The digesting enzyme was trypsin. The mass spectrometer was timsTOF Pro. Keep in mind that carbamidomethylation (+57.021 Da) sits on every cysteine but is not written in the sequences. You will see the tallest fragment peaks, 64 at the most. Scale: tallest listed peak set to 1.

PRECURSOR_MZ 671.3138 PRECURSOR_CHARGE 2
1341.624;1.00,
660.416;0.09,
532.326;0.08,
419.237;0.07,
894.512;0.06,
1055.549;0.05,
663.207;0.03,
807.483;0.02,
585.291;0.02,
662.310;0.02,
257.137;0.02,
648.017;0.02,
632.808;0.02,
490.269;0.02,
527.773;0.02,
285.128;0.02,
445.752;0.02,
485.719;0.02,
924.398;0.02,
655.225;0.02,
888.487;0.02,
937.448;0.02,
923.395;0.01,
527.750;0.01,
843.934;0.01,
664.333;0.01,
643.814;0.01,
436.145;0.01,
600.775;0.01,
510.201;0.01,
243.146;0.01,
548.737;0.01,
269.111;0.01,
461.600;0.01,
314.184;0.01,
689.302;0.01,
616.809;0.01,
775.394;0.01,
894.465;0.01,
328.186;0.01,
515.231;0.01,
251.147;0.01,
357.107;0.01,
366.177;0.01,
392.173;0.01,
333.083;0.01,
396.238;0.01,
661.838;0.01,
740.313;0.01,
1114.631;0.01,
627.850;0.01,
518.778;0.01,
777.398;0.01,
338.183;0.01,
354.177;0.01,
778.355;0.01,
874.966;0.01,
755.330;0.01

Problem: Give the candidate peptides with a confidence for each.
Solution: GDDCSFKLPFR
P(correct): 0.99

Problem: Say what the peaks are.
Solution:
419.237	y3
532.326	y4
660.416	y5
807.483	y6
894.512	y7
527.773	y8²⁺
585.291	y9²⁺
923.395	b8
518.778	y8-H2O²⁺
662.310	prec-H2O²⁺
1341.624	prec
924.398	b8 M+1